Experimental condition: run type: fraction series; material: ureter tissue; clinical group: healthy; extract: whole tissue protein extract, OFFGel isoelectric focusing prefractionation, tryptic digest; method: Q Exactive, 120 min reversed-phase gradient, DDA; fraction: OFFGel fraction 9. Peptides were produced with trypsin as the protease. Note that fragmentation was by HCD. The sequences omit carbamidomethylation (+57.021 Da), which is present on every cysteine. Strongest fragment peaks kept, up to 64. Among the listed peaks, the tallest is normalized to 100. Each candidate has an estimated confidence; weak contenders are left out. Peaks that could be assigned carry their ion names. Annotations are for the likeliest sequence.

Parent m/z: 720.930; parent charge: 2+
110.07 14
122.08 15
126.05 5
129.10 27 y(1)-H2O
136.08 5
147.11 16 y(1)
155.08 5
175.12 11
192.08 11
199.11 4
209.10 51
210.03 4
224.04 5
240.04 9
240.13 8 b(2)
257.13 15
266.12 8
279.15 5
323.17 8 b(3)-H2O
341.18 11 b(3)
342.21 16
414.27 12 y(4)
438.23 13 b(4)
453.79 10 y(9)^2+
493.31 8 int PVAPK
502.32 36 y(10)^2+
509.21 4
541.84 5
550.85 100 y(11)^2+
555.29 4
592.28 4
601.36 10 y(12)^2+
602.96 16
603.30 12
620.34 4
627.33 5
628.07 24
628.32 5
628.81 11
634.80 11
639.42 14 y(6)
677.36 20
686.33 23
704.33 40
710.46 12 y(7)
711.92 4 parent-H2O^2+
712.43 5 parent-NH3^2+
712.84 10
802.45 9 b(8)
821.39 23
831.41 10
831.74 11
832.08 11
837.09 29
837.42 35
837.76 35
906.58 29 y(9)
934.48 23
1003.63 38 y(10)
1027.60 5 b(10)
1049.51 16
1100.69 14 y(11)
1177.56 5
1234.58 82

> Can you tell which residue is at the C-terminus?
Lysine (K).

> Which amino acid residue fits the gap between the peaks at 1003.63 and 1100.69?
The peaks are 97.06 apart, matching proline (P) with residue mass 97.05.

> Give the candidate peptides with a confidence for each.
1. (-17.03)-QKTPPPVAPKPAVK, probability 0.99

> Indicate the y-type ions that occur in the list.
y1, y4, y6, y7, y9, y10, y11 and y12.

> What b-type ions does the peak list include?
b2, b3, b4, b8 and b10.

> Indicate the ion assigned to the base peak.
It is y(11)^2+ at m/z 550.85: the last 11 residues (PPPVAPKPAVK), charge 2+.